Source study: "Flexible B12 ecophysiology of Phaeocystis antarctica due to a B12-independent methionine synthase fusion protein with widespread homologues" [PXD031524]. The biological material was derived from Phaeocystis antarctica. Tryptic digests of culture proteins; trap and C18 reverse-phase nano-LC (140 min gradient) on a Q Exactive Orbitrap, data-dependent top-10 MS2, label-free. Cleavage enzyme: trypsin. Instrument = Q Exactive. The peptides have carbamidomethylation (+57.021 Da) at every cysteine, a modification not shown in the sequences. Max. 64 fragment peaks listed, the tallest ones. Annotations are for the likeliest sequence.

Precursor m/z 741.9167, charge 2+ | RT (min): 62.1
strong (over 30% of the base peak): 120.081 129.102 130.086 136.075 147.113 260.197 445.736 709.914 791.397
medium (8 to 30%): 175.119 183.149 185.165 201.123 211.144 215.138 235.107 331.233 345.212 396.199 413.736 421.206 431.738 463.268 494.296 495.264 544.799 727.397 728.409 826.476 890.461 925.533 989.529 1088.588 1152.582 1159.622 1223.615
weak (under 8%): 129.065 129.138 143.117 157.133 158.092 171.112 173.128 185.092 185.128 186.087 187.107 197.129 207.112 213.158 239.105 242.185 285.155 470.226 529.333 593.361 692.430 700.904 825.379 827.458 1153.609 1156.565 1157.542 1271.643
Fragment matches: [(147.11, "y1 +K"), (260.20, "y2 +L"), (331.23, "y3 +A"), (494.30, "y4 +Y"), (593.36, "y5 +V"), (692.43, "y6 +V"), (157.13, "b1 +[Dimethyl]-K"), (529.33, "b5"), (791.40, "b7 +M[Oxidation]D"), (396.20, "b7^2"), (890.46, "b8 +V"), (445.74, "b8^2"), (989.53, "b9 +V"), (495.26, "b9^2"), (1152.58, "b10 +Y"), (1223.62, "b11 +A"), (129.10, "y1-18"), (130.09, "y1-17"), (242.19, "y2-18"), (727.40, "b7-64"), (925.53, "b9-64"), (1088.59, "b10-64"), (129.14, "a1"), (709.91, "parent-64^2"), (173.13, "TV-28 internal"), (185.13, "AL internal"), (201.12, "TV internal"), (207.11, "YA-28 internal"), (235.11, "YA internal"), (136.08, "immonium Y")]
Best candidate: [Dimethyl]-KTVTAM[Oxidation]DVVYALK (0.85)
Monoisotopic mass: 1481.8164 Da
Precursor mass error: +1.7 ppm
Intensity explained: 67%
From protein: Histone H4 (PANT1444_LOCUS17313, A0A7S0NAG5)
Position in protein: 80-92
Organism: Phaeocystis antarctica
Neutral mass: 1481.819 Da
Order not fixed by the main ion series: T2-A5, M6-D7